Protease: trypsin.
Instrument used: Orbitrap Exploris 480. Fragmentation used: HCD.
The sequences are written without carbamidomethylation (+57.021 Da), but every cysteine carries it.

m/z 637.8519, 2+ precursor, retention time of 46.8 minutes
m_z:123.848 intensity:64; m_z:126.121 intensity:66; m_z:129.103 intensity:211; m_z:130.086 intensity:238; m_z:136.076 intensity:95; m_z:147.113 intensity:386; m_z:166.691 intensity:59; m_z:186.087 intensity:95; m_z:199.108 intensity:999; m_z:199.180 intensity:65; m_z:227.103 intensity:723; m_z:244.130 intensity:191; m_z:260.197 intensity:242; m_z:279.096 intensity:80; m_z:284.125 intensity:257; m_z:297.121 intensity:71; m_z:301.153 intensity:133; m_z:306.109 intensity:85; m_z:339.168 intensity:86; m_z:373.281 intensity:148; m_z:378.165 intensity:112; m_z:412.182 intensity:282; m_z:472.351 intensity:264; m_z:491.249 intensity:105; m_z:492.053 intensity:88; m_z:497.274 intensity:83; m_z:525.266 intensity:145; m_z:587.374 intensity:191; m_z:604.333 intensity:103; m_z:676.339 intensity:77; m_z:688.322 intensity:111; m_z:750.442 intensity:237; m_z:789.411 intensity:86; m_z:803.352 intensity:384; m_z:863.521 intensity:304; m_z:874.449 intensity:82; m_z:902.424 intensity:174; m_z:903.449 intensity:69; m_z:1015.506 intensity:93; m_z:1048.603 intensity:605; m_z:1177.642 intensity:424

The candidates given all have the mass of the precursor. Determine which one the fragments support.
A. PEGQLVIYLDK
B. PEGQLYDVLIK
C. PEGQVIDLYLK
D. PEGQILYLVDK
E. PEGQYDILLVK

Best fit: B

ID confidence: firm, 99%
Peak annotations:
199.108: a2
227.103: b2
1048.603: y9
1177.642: y10
147.113: y1
803.352: b7
863.521: y7
412.182: b4
472.351: y4
284.125: b3
260.197: y2
130.086: y1-NH3
750.442: y6
129.103: y1-H2O
587.374: y5
902.424: b8
373.281: y3
525.266: b5
378.165: int YDV
688.322: b6
491.249: int LYDV
186.087: int GQ
136.076: immonium Y
1015.506: b9
497.274: a5
279.096: int YD